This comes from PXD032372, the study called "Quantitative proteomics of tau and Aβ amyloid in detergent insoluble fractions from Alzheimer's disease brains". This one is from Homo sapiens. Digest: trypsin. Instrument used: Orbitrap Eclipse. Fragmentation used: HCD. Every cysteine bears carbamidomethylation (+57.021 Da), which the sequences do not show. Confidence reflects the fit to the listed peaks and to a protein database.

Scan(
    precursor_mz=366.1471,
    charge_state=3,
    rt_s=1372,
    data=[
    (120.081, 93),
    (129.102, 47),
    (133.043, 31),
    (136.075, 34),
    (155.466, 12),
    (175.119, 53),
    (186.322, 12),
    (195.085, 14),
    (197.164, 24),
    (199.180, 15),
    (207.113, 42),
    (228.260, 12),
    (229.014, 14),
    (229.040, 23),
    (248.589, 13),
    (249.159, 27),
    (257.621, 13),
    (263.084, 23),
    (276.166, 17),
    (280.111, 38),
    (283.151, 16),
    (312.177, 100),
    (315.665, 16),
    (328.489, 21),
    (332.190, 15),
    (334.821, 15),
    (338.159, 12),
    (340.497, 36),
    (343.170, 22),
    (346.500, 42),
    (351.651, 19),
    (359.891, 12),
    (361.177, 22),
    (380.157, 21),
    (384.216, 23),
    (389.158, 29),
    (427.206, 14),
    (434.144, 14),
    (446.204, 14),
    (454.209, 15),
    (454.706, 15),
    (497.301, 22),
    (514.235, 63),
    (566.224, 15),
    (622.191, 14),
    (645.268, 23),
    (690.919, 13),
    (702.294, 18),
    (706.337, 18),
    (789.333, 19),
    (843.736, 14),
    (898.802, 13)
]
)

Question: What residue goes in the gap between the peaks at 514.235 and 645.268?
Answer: Observed difference: 131.033. Matching residue: methionine (M). Residue mass: 131.040.

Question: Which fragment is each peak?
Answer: y1 175.12; y2 312.18; y3 427.21; y4 514.24; y4++ 257.62; y5 645.27; y6 702.29; y6++ 351.65; y7 789.33; b4-H2O 434.14; a1 133.04; a2 280.11; imm(F) 120.08

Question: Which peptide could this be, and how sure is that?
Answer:
- CFSGMSDHR [0.99]